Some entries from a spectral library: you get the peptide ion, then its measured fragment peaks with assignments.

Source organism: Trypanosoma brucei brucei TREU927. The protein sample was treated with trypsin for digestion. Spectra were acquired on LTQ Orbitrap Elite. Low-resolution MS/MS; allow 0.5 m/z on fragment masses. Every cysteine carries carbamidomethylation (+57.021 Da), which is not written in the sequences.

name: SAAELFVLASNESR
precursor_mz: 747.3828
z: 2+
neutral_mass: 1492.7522
msms:
  262.17: 11  # y2
  341.24: 7  # b4-H2O
  391.28: 10  # y3
  454.36: 7  # b5-H2O
  472.25: 16  # b5
  487.48: 8
  488.26: 9  # y4-NH3
  505.33: 48  # y4
  574.67: 7
  575.33: 10  # y5-NH3
  592.35: 99  # y5
  595.42: 7
  599.60: 7
  601.32: 18  # b6-H2O
  619.38: 25  # b6
  639.17: 8
  645.41: 13  # y6-H2O
  646.33: 7
  654.21: 10
  663.37: 100  # y6
  673.57: 20
  674.41: 13
  680.80: 8
  690.61: 10
  700.42: 17  # b7-H2O
  702.44: 8
  706.55: 10
  711.46: 7
  712.56: 7
  715.45: 9
  717.43: 9
  718.45: 41  # b7
  719.45: 19  # b7 M+1
  727.34: 7
  728.60: 8
  729.53: 51
  730.40: 33
  734.82: 9
  735.81: 12
  737.13: 8
  738.14: 11
  758.59: 8  # y7-H2O
  776.52: 54  # y7
  790.83: 7
  813.56: 21  # b8-H2O
  814.72: 16
  831.66: 55  # b8
  832.56: 9  # b8 M+1
  837.14: 14
  864.75: 9
  875.45: 45  # y8
  876.47: 8  # y8 M+1
  884.59: 16  # b9-H2O
  902.50: 59  # b9
  903.76: 9
  923.91: 10
  929.90: 17
  970.89: 10
  971.62: 17  # b10-H2O
  989.53: 32  # b10
  1004.54: 9  # y9-H2O
  1022.69: 29  # y9
  1232.70: 15  # b12
  1319.90: 10  # b13
Chance of being right: 0.99